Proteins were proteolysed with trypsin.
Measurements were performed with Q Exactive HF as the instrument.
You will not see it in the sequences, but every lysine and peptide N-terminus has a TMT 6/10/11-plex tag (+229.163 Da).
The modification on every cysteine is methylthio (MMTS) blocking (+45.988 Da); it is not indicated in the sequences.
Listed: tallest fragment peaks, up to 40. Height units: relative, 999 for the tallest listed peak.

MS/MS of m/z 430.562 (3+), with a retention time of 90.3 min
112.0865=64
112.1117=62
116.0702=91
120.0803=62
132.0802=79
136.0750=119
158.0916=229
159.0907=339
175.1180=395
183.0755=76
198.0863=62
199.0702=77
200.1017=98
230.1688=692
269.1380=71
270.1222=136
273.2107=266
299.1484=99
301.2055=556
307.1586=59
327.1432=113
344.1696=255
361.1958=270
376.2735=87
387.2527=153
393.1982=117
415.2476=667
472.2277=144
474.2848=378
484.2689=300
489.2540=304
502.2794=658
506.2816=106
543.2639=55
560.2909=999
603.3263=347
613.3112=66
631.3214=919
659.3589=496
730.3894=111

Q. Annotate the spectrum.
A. 112.0865 is imm. R-NH3, 158.0916 is y1-NH3, 159.0907 is imm. W, 175.1180 is y1, 200.1017 is int. AQ, 230.1688 is whole tag, 273.2107 is a1, 301.2055 is b1, 344.1696 is y2-NH3, 361.1958 is y2, 387.2527 is a2, 415.2476 is b2, 472.2277 is y3-NH3, 474.2848 is a3, 484.2689 is b3-H2O, 489.2540 is y3, 502.2794 is b3, 543.2639 is y4-NH3, 560.2909 is y4, 603.3263 is a4, 613.3112 is b4-H2O, 631.3214 is b4, 659.3589 is y5, 730.3894 is b5

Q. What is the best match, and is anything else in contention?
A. ANSEVAQWR (confidence 0.99)

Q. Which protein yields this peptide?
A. Myosin-2 (Myh2, G3UW82, Mus musculus), residues 1371 to 1379 (shared; other genes: 22).

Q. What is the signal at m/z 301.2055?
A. The signal at m/z 301.2055 is annotated b1: the first residue (A), charge 1+.